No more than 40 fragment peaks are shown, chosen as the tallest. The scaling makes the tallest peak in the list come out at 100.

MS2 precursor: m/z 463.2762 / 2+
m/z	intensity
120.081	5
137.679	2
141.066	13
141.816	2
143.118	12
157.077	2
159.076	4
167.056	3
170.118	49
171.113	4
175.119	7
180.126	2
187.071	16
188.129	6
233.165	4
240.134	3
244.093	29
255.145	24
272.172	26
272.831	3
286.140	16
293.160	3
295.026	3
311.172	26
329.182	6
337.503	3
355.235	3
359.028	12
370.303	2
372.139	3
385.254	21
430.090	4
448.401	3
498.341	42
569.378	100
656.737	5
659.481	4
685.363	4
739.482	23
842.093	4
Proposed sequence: ADGLALIPR (almost certain)
Formula: C41H72N12O12
Theoretical neutral mass: 924.5393 Da
Explained intensity: 65%
Protein: Glutathione-disulfide reductase (THSYN_16980, A0A2K8UA64)
Position in protein: 237-245
Residues the ladder does not order: A1-D2
Identified fragments:
- y1, 175.12
- y2, 272.17
- y3, 385.25
- y4, 498.34
- y5, 569.38
- y7, 739.48
- b2, 187.07
- b3, 244.09
- y2-NH3, 255.15
- a2, 159.08
- int GL-CO, 143.12
- int GL, 171.11
- int DGL, 286.14
- int GLAL, 355.24

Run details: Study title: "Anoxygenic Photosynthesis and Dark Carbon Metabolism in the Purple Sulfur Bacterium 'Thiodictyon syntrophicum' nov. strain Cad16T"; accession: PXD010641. The sample analysed here came from Candidatus Thiodictyon syntrophicum str. Cad16. Experimental condition: strain: Cad16T; genome: GCA_002813775.1; material: cells from in situ dialysis bag culture; medium: autotrophic Pfennig's medium II; setting: Lake Cadagno chemocline, in situ. enzyme=trypsin. The mass spectrometer used was Q Exactive, with HCD as the fragmentation method.